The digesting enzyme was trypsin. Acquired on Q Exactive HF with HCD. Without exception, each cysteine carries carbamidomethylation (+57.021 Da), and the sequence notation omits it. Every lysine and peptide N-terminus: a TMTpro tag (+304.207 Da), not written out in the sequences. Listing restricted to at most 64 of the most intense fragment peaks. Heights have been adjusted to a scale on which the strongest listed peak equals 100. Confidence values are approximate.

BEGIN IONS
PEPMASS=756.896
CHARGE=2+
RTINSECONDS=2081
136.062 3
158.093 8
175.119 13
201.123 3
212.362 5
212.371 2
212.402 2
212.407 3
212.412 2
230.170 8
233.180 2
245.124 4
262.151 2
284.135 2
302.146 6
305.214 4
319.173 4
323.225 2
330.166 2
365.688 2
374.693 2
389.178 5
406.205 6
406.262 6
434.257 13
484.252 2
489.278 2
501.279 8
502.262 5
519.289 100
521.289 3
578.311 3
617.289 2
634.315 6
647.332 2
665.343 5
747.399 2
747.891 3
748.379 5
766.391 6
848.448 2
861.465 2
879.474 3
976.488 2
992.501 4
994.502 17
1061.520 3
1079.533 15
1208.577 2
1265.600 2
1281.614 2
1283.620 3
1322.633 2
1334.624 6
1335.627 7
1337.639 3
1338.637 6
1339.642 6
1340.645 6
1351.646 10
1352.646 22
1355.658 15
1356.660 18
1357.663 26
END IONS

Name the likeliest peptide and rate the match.
1. ESVMQDLGSSR 0.90

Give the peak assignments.
- y_1-NH3, 158.093
- y_1, 175.119
- y_2-NH3, 245.124
- y_2, 262.151
- intact tag, 305.214
- y_4-NH3, 389.178
- y_4, 406.205
- a_1, 406.262
- b_1, 434.257
- y_5-H2O, 501.279
- y_5-NH3, 502.262
- y_5, 519.289
- b_2, 521.289
- y_6-NH3, 617.289
- y_6, 634.315
- precursor-NH3++, 748.379

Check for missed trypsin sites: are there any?
Missed cleavages: none.

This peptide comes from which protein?
E3 ubiquitin-protein ligase TRIP12 (Trip12, G5E870), residues 1636 to 1646.